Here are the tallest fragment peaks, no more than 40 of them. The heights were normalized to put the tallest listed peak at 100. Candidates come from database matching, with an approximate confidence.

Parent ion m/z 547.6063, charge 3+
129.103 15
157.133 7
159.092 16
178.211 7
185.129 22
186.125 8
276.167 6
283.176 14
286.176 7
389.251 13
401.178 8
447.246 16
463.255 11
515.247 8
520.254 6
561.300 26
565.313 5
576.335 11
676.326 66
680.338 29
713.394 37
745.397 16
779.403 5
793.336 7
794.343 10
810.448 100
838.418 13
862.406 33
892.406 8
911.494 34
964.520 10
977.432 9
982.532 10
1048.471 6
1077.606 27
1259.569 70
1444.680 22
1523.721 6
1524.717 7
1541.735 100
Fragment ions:
* 276.167 = y2 +TR
* 389.251 = y3 +I
* 561.300 = y5 +GD
* 676.326 = y6 +N(+0.98)
* 862.406 = y7 +W
* 977.432 = y8 +D
* 1048.471 = y9 +A
* 1259.569 = y11 +PN
* 1444.680 = y13 +GK
* 1541.735 = y14 +P
* 779.403 = b8
* 186.125 = y3-H2O^2+
* 1523.721 = y14-H2O
* 1524.717 = y14-NH3
* 283.176 = PGK internal
* 565.313 = PGKPNA internal
* 159.092 = imm(W)
Sequence: VPGKPNADWN(+0.98)GDITR, probability 99%
PTMs: deamidation on N10; Calculated mass: 1639.7954 Da; Precursor error: +1.0 ppm; Backbone bonds with an ion: 10 of 14; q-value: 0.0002; Taxon: Trichoplusia ni; Neutral mass: 1639.797 Da

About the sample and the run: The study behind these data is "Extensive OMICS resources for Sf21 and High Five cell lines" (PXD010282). Species in the dataset: Spodoptera frugiperda and Trichoplusia ni. Conditions of this sample: strain: High Five; material: cells; extract: tryptic peptides, high pH reversed-phase prefractionated; method: MaxQuant Andromeda peak list, HCD FTMS. Protease: trypsin. Fragments with a clear isotope pattern were recalculated as singly charged ions.